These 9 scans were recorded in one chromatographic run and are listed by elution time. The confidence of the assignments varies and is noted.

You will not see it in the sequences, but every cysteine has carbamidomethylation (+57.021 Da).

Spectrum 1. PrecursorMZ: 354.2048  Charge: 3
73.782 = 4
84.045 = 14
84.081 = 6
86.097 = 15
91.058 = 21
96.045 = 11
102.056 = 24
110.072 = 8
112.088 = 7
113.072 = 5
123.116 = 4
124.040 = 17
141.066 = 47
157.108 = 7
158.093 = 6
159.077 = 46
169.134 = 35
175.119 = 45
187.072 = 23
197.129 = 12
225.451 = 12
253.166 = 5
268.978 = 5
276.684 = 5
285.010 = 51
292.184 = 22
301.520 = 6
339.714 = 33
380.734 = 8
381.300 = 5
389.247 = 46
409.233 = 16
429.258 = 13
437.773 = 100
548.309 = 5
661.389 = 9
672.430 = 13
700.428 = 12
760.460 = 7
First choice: GEPVLRPHR (prob. 0.90)
PTMs: none | Theoretical neutral mass: 1059.5938 Da | Explained intensity: 70% | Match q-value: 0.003 | Taxon: Streptomyces peucetius
Annotation: imm(E-H2O) 84.045; imm(L/I) 86.097; imm(E) 102.056; imm(H) 110.072; imm(R-NH3) 112.088; y1-H2O 157.108; y1-NH3 158.093; a2 159.077; internal PV-CO 169.134; y1 175.119; b2 187.072; internal PV 197.129; y7+++ 292.184; y5++ 339.714; y6-NH3++ 380.734; y6++ 389.247; y3 409.233; y7-NH3++ 429.258; y7++ 437.773; y4-NH3 548.309; y5-NH3 661.389; internal PVLRPH 700.428; y6-NH3 760.460

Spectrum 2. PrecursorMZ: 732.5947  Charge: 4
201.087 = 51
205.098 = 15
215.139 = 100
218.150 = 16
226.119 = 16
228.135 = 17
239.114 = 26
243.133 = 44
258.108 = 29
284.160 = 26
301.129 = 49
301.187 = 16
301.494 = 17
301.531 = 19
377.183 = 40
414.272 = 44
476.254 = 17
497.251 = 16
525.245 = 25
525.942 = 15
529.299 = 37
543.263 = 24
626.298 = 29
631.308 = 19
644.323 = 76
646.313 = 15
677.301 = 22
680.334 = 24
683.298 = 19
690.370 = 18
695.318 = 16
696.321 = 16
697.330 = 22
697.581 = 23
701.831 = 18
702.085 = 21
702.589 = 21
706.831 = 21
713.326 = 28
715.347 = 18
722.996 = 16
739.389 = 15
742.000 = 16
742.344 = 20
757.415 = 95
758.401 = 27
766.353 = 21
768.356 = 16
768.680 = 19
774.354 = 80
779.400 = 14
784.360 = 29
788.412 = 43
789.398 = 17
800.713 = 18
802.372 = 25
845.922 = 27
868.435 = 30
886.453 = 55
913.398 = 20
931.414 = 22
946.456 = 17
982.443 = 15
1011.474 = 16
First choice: no confident match

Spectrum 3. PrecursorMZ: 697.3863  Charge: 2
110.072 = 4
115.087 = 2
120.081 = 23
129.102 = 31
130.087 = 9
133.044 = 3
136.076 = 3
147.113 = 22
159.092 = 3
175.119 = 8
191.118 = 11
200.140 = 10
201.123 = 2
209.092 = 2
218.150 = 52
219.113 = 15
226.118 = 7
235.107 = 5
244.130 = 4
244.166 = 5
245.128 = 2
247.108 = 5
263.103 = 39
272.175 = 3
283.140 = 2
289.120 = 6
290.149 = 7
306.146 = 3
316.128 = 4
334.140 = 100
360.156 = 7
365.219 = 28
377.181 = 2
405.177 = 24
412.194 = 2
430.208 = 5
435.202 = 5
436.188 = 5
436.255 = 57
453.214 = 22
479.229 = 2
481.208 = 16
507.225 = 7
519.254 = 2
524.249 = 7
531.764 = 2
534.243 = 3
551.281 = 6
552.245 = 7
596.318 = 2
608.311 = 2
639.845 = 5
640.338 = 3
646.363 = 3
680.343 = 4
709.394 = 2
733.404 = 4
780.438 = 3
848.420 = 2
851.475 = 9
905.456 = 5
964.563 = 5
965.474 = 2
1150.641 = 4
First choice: no peptide assigned

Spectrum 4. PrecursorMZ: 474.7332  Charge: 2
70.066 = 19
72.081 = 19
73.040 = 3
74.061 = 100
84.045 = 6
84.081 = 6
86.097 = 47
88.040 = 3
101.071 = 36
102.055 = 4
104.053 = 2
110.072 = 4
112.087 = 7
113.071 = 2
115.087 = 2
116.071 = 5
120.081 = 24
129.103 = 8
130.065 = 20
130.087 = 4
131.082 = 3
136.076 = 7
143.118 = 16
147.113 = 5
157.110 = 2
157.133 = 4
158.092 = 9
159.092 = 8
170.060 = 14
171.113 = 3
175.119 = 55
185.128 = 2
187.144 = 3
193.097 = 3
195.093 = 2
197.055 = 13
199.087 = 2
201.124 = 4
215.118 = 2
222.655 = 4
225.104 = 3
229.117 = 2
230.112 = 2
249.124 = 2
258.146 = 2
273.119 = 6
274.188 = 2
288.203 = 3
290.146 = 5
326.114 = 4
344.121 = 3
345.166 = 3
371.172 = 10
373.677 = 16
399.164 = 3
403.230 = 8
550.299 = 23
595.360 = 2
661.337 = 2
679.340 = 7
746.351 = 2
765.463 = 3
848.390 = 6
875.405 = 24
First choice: none found

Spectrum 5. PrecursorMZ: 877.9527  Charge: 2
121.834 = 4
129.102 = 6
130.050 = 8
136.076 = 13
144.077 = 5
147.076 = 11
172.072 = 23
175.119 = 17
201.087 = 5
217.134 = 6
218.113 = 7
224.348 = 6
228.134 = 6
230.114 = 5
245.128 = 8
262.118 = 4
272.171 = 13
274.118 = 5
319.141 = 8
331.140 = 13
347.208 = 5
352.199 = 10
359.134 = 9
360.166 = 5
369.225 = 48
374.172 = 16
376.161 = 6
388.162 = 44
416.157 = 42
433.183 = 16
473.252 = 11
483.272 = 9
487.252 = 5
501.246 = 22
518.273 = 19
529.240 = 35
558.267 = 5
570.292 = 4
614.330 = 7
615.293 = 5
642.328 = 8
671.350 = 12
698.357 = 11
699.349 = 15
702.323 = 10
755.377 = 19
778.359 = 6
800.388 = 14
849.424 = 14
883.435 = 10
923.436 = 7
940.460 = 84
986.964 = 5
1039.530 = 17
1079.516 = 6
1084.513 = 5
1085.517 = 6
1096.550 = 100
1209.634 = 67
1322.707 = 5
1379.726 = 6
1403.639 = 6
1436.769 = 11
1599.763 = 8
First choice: unassigned

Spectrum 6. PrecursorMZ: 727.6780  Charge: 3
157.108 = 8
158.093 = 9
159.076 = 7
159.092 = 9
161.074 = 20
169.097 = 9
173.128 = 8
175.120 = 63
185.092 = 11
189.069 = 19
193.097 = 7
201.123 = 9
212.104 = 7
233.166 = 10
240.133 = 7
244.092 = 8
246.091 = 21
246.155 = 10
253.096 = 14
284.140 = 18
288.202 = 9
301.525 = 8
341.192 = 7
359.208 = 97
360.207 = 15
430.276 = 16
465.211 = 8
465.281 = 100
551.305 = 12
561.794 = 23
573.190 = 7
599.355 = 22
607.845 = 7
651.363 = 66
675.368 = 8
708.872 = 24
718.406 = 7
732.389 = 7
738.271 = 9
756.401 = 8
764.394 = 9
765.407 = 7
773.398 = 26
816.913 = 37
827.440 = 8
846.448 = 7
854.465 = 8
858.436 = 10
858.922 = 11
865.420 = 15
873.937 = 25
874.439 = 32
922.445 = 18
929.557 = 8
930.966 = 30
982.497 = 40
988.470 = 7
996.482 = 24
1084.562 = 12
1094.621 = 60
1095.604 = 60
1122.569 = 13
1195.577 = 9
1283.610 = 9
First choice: unidentified

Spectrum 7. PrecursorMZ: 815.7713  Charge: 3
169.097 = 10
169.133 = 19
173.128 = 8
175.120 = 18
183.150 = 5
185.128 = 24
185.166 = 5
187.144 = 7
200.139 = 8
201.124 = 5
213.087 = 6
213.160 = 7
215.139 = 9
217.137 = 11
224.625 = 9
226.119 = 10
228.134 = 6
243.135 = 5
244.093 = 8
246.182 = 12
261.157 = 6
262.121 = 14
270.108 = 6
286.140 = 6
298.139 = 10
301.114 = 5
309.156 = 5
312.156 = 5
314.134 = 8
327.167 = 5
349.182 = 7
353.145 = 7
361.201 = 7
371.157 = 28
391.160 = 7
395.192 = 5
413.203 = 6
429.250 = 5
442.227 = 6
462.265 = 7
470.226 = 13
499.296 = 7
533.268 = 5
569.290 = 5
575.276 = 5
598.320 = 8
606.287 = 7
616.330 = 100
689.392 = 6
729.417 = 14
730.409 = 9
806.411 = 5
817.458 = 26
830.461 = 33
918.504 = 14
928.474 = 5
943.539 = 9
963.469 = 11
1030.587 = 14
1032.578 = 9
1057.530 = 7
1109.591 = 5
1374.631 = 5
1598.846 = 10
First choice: no confident match

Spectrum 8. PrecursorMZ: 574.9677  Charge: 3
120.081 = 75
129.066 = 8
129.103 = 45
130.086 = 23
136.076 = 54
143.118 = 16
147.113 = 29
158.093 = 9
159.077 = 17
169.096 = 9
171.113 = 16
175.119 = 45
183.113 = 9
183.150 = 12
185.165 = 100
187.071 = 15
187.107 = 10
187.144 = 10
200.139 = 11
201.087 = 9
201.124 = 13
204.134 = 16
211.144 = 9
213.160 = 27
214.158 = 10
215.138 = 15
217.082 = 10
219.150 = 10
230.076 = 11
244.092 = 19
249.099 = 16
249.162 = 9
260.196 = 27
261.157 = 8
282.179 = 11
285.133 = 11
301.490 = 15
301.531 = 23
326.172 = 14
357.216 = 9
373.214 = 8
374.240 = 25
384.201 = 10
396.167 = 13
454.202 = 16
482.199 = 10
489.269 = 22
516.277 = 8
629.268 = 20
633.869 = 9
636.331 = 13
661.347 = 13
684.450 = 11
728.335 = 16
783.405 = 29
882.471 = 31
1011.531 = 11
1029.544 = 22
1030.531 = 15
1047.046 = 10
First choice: none found

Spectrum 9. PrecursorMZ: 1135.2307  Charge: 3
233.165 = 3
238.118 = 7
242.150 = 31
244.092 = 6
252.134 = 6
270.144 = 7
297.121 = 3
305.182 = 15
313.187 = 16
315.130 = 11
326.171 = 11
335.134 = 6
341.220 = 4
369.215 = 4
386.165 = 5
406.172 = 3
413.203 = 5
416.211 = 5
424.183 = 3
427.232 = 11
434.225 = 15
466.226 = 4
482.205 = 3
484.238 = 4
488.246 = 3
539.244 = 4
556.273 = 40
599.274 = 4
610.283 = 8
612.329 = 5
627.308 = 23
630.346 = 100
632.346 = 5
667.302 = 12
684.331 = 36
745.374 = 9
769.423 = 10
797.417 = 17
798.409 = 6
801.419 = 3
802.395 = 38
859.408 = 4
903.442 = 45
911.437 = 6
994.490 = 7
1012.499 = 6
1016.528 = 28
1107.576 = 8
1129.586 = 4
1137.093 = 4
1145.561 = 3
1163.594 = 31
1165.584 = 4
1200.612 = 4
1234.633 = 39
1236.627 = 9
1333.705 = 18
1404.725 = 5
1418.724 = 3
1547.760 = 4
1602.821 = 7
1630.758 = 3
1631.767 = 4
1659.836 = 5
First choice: no confident match

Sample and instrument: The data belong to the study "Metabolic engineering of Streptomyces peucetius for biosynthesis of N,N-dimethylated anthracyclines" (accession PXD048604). Species: Streptomyces peucetius subsp. caesius. Digestion enzyme: trypsin. The peptide ions were fragmented by HCD; the mass spectrometer was Q Exactive HF.